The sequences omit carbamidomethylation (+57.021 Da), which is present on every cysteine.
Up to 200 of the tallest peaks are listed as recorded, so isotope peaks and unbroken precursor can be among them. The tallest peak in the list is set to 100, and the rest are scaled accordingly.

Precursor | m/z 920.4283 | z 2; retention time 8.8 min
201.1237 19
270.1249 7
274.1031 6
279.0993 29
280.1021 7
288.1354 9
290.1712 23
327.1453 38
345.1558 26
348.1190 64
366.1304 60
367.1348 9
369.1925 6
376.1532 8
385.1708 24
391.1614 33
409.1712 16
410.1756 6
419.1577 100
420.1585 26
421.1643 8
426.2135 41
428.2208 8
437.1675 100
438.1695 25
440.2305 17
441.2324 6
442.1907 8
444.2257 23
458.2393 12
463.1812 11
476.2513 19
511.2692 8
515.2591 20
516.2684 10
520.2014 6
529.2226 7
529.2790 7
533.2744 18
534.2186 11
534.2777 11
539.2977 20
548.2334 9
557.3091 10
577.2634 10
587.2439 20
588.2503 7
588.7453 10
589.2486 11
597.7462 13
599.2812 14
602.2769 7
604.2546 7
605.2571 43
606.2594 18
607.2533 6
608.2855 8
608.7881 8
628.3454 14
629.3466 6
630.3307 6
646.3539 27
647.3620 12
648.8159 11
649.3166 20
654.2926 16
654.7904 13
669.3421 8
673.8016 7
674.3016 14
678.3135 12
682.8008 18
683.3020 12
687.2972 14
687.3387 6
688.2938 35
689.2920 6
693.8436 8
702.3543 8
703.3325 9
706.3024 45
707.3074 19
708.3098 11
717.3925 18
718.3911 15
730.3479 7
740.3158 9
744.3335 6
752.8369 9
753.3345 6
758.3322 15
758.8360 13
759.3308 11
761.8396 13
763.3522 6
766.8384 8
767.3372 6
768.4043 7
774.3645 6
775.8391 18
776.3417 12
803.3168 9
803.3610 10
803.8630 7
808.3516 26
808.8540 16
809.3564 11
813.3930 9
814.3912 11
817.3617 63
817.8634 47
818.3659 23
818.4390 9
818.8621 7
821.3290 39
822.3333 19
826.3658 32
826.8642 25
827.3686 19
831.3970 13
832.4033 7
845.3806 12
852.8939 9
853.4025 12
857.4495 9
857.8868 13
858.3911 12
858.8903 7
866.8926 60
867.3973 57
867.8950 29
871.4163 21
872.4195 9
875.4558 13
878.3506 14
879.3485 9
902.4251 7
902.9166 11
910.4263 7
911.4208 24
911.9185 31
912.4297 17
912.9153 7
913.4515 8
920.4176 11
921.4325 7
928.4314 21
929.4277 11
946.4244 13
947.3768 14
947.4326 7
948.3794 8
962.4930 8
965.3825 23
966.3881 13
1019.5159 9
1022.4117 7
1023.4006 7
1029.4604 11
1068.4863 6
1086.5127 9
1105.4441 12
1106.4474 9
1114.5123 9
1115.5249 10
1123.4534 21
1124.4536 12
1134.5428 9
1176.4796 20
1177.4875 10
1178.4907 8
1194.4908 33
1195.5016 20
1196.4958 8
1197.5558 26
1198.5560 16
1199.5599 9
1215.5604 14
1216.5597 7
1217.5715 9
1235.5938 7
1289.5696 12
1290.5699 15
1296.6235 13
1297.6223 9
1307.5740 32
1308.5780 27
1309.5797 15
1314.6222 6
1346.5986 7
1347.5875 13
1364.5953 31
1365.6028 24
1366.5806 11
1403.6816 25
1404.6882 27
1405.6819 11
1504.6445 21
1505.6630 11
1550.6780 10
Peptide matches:
- YDSAPATDGSGTALGWTVA, probability 99%
Modifications: none
Calculated mass: 1838.8323 Da
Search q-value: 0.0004
From protein: Streptavidin (P22629)
Location: 84-102
Measured neutral mass: 1838.842 Da
Cleavage: one end was not made by the enzyme
Residues the ladder does not order: Y1-D2, T17-A19
Explained peaks: 290.17 y3; 476.25 y4; 533.27 y5; 646.35 y6; 717.39 y7; 818.44 y8; 875.46 y9; 962.49 y10; 1019.52 y11; 1134.54 y12; 1235.59 y13; 1403.68 y15; 279.10 b2; 366.13 b3; 437.17 b4; 534.22 b5; 605.26 b6; 706.30 b7; 821.33 b8; 878.35 b9; 965.38 b10; 1022.41 b11; 1123.45 b12; 1194.49 b13; 1307.57 b14; 1364.60 b15; 1550.68 b16; 458.24 y4-H2O; 515.26 y5-H2O; 628.35 y6-H2O; 857.45 y9-H2O; 1217.57 y13-H2O; 348.12 b3-H2O; 419.16 b4-H2O; 587.24 b6-H2O; 688.29 b7-H2O; 803.32 b8-H2O; 947.38 b10-H2O; 1105.44 b12-H2O; 1176.48 b13-H2O; 1289.57 b14-H2O; 1346.60 b15-H2O; 409.17 a4; 577.26 a6; 678.31 a7; 911.42 precursor-H2O(2+); 911.92 precursor-NH3(2+); 920.42 precursor(2+); 201.12 internal-TV; 270.12 internal-WT-H2O; 274.10 internal-DSA; 288.14 internal-WT; 327.15 internal-GWT-H2O; 345.16 internal-GWT; 385.17 internal-PATD; 442.19 internal-PATDG; 444.23 internal-GWTV; 529.22 internal-PATDGS; 280.10 b2 iso1; 367.13 b3 iso1; 410.18 a4 iso1; 420.16 b4-H2O iso1; 421.16 b4-H2O iso2; 438.17 b4 iso1; 534.28 y5 iso1; 588.25 b6-H2O iso1; 606.26 b6 iso1; 629.35 y6-H2O iso1; 647.36 y6 iso1; 689.29 b7-H2O iso1; 707.31 b7 iso1; 708.31 b7 iso2; 718.39 y7 iso1; 822.33 b8 iso1; 879.35 b9 iso1; 948.38 b10-H2O iso1; 966.39 b10 iso1; 1106.45 b12-H2O iso1; 1124.45 b12 iso1; 1177.49 b13-H2O iso1; 1178.49 b13-H2O iso2; 1195.50 b13 iso1; 1196.50 b13 iso2; 1290.57 b14-H2O iso1; 1308.58 b14 iso1; 1309.58 b14 iso2; 1365.60 b15 iso1; 1404.69 y15 iso1; 1405.68 y15 iso2

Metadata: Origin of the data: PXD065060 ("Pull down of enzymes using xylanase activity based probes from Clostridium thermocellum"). Taxonomy: Acetivibrio thermocellus DSM 2360. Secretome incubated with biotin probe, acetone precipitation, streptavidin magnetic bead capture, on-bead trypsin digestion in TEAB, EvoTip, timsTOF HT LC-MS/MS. Sample conditions: strain: DSM 2360; material: secretome; medium: MTC medium with cellobiose. Cleaved with trypsin. Instrument of acquisition: timsTOF HT.